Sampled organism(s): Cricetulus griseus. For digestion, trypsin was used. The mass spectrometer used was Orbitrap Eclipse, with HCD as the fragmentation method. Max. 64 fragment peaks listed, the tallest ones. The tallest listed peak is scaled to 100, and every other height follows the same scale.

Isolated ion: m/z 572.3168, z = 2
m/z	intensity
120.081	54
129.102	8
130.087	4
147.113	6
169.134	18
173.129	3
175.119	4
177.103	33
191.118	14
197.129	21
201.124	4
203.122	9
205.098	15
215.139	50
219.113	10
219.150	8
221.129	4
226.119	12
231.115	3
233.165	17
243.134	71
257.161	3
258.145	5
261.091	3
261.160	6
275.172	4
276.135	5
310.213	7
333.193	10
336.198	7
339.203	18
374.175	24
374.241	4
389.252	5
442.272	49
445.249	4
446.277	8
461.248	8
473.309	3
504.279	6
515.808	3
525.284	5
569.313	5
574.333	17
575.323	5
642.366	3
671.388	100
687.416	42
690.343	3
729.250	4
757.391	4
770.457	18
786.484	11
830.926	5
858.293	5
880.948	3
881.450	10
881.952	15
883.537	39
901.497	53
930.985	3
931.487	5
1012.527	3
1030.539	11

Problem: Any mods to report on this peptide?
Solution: Nope.

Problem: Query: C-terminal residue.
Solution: Lysine, symbol K.

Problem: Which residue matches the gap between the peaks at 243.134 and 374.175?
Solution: The peaks are 131.041 apart, matching methionine (M) with residue mass 131.040.

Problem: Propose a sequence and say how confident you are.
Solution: LEMVPQIWK [0.99]

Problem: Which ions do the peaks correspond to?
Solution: 129.102 (y1-H2O+), 130.087 (y1-NH3+), 147.113 (y1+), 169.134 (VP-CO internal), 197.129 (VP internal), 203.122 (MV-CO internal), 215.139 (a2+), 226.119 (PQ internal), 231.115 (MV internal), 243.134 (b2+), 261.091 (EM internal), 333.193 (y2+), 336.198 (y5++), 339.203 (PQI internal), 374.175 (b3+), 446.277 (y3+), 525.284 (PQIW internal), 574.333 (y4+), 671.388 (y5+), 770.457 (y6+), 901.497 (y7+), 1012.527 (y8-H2O+), 1030.539 (y8+)
Probable co-eluting peptide: LFPVLLNTAR, charge 2, m/z 572.35; its peaks: 175.119 (y1+), 261.160 (b2+), 461.248 (y4+), 687.416 (y6+), 786.484 (y7+), 883.537 (y8+)